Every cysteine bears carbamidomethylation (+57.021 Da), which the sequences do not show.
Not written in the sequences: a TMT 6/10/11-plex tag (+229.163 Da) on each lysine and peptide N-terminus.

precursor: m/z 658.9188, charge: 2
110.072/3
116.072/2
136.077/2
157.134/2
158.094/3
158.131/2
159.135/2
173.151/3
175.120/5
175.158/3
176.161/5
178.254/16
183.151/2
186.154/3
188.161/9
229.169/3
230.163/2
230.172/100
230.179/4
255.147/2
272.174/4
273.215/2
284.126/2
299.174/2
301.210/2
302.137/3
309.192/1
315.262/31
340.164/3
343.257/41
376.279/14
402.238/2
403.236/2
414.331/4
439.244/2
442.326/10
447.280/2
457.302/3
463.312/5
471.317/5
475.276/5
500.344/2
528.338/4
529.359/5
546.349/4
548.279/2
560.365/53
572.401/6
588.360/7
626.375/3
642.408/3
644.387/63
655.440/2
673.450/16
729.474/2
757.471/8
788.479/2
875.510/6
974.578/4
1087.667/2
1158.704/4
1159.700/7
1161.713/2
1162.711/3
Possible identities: {"LVSDIPSK": 0.99}
Chemical formula: C54[13C]8H107N11[15N]2O17; Monoisotopic mass: 1315.8117 Da; Matched intensity: 71%; Bond coverage: 7 of 7; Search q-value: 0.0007; Protein match: Chaperonin GroEL (groEL, B8FNT7); Residues: 517-524; Residues whose order the peaks leave open: none
Peak identities:
tag ion	230.172
b4	644.387
y3	560.365
b1	343.257
a1	315.262
y4	673.450
y1	376.279
b2	442.326
b5	757.471
y6	875.510
b3	529.359
y2	463.312
a2	414.331
y7	974.578
VSD internal	302.137
b4-18	626.375
a5	729.474
y5	788.479
VSD-18 internal	284.126
y4-18	655.440

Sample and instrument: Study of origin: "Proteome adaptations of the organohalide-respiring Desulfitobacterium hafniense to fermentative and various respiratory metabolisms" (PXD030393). Sample from Desulfitobacterium hafniense DCB-2. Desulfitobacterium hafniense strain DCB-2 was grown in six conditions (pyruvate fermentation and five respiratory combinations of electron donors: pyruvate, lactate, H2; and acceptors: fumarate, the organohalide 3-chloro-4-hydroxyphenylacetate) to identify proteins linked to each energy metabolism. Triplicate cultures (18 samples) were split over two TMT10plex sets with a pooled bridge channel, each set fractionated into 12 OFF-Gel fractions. Recorded for this sample: strain: DCB-2; material: cells; extract: OFF-Gel peptide fraction; fraction: 07. The peptides come from proteins digested with trypsin. MS instrument: Orbitrap Fusion Lumos | fragmentation: HCD.